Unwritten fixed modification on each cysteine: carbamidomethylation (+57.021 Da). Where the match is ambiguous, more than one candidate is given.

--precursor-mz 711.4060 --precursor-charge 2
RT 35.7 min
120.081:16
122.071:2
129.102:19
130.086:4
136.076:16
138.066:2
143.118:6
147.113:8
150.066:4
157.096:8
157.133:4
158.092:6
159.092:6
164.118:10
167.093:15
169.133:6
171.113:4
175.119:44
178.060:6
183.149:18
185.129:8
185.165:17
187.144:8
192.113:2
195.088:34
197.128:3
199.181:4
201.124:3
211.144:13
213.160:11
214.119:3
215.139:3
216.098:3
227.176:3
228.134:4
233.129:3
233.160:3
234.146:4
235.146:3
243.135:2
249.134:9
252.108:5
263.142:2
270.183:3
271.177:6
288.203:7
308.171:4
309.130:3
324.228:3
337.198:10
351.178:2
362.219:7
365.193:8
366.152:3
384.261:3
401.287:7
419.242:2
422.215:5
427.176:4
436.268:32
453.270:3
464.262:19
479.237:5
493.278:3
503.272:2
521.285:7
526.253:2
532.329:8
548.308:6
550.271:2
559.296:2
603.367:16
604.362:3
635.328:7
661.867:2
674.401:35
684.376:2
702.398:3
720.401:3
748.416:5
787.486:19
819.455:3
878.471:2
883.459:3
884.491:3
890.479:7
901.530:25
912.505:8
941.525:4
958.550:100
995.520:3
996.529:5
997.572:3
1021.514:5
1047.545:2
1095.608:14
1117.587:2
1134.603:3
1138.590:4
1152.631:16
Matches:
- VGIGHGNLAAMLLR, low, 50%
- VGLGHGNLAAMLLR, low, 50%
Observed mass: 1420.797 Da
Annotation (first sequence): 175.12 y1+, 288.20 y2+, 401.29 y3+, 532.33 y4+, 603.37 y5+, 674.40 y6+, 787.49 y7+, 901.53 y8+, 958.55 y9+, 1095.61 y10+, 548.31 y10++, 1152.63 y11+, 661.87 y13++, 157.10 b2+, 270.18 b3+, 464.26 b5+, 521.29 b6+, 635.33 b7+, 748.42 b8+, 819.46 b9+, 890.48 b10+, 1021.51 b11+, 1134.60 b12+, 158.09 y1-NH3+, 271.18 y2-NH3+, 384.26 y3-NH3+, 884.49 y8-NH3+, 941.53 y9-NH3+, 503.27 b6-H2O+, 1117.59 b12-NH3+, 559.30 b12-NH3++, 129.10 a2+, 436.27 a5+, 702.40 p-H2O++, 143.12 internal GI-CO, 157.13 internal LA-CO, 167.09 internal GH-CO, 171.11 internal GI, 185.13 internal LA, 195.09 internal GH, 199.18 internal LL-CO, 227.18 internal LL, 228.13 internal NL, 252.11 internal GHG, 308.17 internal IGH, 309.13 internal HGN, 365.19 internal GIGH, 366.15 internal GHGN, 422.22 internal HGNL

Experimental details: Protein digestion was performed with trypsin. Spectra from Q Exactive HF, fragmentation method HCD.